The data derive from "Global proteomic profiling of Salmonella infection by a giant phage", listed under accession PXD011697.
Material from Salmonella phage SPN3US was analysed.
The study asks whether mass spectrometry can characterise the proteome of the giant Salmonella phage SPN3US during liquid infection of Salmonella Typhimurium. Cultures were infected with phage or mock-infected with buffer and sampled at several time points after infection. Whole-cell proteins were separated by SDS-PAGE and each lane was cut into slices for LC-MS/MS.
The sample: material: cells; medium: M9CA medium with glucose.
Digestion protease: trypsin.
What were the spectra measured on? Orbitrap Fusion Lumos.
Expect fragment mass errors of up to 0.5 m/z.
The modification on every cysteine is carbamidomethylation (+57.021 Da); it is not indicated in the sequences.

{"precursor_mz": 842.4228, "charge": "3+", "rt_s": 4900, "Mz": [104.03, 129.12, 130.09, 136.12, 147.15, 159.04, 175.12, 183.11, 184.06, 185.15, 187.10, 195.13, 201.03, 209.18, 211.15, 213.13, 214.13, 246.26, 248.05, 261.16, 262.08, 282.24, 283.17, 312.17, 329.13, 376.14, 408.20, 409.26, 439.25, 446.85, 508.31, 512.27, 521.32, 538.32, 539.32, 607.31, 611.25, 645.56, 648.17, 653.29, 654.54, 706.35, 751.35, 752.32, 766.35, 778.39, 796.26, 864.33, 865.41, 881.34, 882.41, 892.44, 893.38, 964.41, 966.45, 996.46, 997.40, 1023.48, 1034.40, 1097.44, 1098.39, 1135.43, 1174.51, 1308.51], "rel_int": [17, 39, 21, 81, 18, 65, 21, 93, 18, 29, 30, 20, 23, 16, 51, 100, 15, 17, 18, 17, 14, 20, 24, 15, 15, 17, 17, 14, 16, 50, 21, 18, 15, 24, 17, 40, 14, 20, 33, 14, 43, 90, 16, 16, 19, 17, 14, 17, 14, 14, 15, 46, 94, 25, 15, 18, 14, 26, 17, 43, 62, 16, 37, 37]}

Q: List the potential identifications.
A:
1. HAAIDVVWMAEQPLAPGQSYDVK (0.99)

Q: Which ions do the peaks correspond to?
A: {"147.15": "y1", "246.26": "y2", "611.25": "y5", "796.26": "y7", "893.38": "y8", "964.41": "y9", "1174.51": "y11", "752.32": "y14^2", "209.18": "b2", "508.31": "b5", "607.31": "b6", "706.35": "b7", "892.44": "b8", "446.85": "b8^2", "1023.48": "b9", "512.27": "b9^2", "129.12": "y1-H2O", "778.39": "y7-H2O", "104.03": "immonium M", "136.12": "immonium Y", "159.04": "immonium W"}

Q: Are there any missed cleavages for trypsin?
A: No missed cleavages.